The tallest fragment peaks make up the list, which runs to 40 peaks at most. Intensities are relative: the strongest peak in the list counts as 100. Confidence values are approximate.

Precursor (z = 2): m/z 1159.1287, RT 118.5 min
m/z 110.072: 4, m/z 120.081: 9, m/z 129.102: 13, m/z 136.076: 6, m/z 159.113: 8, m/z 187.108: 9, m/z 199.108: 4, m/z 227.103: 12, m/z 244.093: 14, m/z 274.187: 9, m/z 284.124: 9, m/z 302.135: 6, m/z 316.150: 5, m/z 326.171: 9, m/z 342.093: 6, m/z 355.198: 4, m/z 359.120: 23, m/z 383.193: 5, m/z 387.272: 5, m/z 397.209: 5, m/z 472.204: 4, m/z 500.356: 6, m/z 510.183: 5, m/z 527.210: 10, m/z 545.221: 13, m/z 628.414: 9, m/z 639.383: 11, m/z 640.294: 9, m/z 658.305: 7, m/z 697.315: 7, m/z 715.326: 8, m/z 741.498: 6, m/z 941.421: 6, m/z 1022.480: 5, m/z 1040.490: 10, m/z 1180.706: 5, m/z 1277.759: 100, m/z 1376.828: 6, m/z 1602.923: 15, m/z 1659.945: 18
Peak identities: y(2) +RV at 274.187 | y(3) +L at 387.272 | y(4) +L at 500.356 | y(6) +GA at 628.414 | y(7) +L at 741.498 | y(11) at 1180.706 | y(12) +P at 1277.759 | y(12)^2 at 639.383 | y(13) +V at 1376.828 | y(15) +PE at 1602.923 | y(16) +G at 1659.945 | b(2) +SV at 187.108 | b(3) +D at 302.135 | b(5) +QD at 545.221 | b(6) +L at 658.305 | b(7) +G at 715.326 | b(9) +PE at 941.421 | b(10) +V at 1040.490 | b(3)-18 at 284.124 | b(5)-18 at 527.210 | b(6)-18 at 640.294 | b(7)-18 at 697.315 | b(10)-18 at 1022.480 | a(2) at 159.113 | internal-PE-28 at 199.108 | internal-PE at 227.103 | internal-DQ at 244.093 | internal-PEV at 326.171 | internal-DQD at 359.120 | internal-DLGP at 383.193 | internal-LGPE at 397.209 | internal-DQDL at 472.204
Peptide call: SVDQDLGPEVPPENVLGALLRV
Confidence: confident
Competing matches: nothing close
PTMs: none; Formula: C102H169N27O34; Intensity explained: 88%; Bond coverage: 13 of 21; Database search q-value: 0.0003; From protein: ProSAAS (Pcsk1n, Q9QXV0); Protein positions: 219-240; Observed mass: 2316.243 Da

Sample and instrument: Sampled organism(s): Mus musculus. The sample: material: brain; strain: C57BL/KS; genotype: Lepr db/+; health: lean control; time: age 15 weeks. Note that the peptides were measured with no protease digestion. Fragmentation: HCD.